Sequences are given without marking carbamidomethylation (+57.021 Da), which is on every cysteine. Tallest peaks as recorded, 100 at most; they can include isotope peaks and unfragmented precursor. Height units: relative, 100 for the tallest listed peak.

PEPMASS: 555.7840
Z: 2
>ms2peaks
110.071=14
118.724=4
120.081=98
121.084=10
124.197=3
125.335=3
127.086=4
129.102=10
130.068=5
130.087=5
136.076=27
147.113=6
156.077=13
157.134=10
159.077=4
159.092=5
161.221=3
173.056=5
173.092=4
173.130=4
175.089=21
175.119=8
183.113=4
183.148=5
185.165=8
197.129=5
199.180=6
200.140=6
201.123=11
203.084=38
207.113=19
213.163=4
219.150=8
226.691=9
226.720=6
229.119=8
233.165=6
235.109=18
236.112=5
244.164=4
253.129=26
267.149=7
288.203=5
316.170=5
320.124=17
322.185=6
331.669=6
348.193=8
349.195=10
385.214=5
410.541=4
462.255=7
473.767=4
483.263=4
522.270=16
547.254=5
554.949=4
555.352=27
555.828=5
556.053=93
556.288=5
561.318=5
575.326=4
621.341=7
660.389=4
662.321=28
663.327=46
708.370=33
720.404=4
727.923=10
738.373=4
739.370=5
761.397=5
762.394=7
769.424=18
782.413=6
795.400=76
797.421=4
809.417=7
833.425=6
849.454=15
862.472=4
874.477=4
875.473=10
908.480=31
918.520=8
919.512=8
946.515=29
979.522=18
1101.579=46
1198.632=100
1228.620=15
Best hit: MAISSVAEFR
Confidence in the match: 99%
Calculated monoisotopic mass: 1109.5539 Da | Precursor mass error: -0.4 ppm | Bonds covered: 8 of 9 | Taxon: Homo sapiens
Explained peaks: 120.081 Imm-F | 121.084 Imm-F isotope | 175.089 a2 | 175.119 y1 | 203.084 b2 | 316.170 b3 | 322.185 y2 | 522.270 y4 | 621.341 y5 | 708.370 y6 | 795.400 y7 | 908.480 y8 | 979.522 y9

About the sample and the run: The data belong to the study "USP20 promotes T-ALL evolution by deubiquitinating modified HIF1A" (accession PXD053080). The sample was taken from Homo sapiens. Conditions of this sample: material: cell lysate immunoprecipitate; genotype: USP20-Flag overexpression; treatment: control IgG pull-down. The proteins had been digested by trypsin. Instrument = Orbitrap Exploris 480. These are deconvoluted peaks, so an ion of higher charge, the precursor included, can appear at its 1+ m/z.